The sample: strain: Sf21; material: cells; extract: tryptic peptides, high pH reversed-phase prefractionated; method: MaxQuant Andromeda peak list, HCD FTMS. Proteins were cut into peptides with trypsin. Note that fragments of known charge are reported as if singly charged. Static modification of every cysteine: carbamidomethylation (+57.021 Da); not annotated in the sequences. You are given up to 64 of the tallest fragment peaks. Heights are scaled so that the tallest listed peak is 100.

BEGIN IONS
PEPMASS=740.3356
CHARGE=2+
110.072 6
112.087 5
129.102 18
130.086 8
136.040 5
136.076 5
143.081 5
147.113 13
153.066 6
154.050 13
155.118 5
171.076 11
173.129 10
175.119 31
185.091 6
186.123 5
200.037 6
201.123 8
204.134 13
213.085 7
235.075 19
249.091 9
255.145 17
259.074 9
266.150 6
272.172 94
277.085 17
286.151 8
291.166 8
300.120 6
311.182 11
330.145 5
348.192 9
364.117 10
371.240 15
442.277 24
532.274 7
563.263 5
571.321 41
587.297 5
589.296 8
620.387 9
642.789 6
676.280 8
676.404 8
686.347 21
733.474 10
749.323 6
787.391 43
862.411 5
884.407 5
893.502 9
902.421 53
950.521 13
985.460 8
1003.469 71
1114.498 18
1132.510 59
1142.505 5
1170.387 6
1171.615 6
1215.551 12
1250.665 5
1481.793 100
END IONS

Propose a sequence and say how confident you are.
LSM(+15.99)ETDTDEAVPR
Certainty: firm
Other candidates: none found

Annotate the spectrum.
272.172 = y2 | 1003.469 = y9 | 1132.510 = y10 | 902.421 = y8 | 787.391 = y7 | 571.321 = y5 | 175.119 = y1 | 442.277 = y4 | 686.347 = y6 | 235.075 = int(SM(+15.99)) | 1114.498 = y10-H2O | 277.085 = int(M(+15.99)E) | 255.145 = y2-NH3 | 371.240 = y3 | 1215.551 = y11-CH4SO | 364.117 = int(SM(+15.99)E) | 173.129 = a2 | 249.091 = int(M(+15.99)E-CO) | 259.074 = int(M(+15.99)E-H2O) | 201.123 = b2 | 985.460 = y9-H2O | 330.145 = b3-H2O | 112.087 = imm R-NH3 | 884.407 = y8-H2O

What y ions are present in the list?
y1, y2, y3, y4, y5, y6, y7, y8, y9 and y10.

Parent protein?
SAP30-binding protein (LOC118265914, A0A2H1W3S1, Spodoptera frugiperda), residues 90 to 102 (other genes whose proteins hold it: 1).

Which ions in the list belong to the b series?
b2.

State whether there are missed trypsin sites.
Zero.